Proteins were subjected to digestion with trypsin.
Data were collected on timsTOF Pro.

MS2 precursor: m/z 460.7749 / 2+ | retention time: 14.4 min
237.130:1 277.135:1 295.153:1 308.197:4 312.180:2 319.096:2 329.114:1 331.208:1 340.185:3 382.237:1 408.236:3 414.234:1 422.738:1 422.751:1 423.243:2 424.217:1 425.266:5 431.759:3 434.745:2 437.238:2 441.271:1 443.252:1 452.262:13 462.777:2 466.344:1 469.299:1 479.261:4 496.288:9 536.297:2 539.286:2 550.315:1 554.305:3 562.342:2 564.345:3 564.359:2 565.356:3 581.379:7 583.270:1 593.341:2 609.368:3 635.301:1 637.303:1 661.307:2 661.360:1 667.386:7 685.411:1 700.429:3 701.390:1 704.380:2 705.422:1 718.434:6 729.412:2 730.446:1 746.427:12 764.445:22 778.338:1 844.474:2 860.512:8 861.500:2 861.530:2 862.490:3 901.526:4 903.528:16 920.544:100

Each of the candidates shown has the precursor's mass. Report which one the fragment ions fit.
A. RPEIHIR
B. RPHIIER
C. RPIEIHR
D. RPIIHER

Which one? C, RPIEIHR. Matched b and y ions per candidate: 5 for A, 3 for B, 8 for C and 4 for D.

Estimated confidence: 99%
Ions assigned:
312.180	y2
425.266	y3
554.305	y4
667.386	y5
764.445	y6
496.288	b4
609.368	b5
746.427	b6
295.153	y2-NH3
408.236	y3-NH3
536.297	y4-H2O
237.130	b2-NH3
479.261	b4-NH3
729.412	b6-NH3
581.379	a5
718.434	a6
452.262	prec-NH3++
920.544	prec
340.185	PIE internal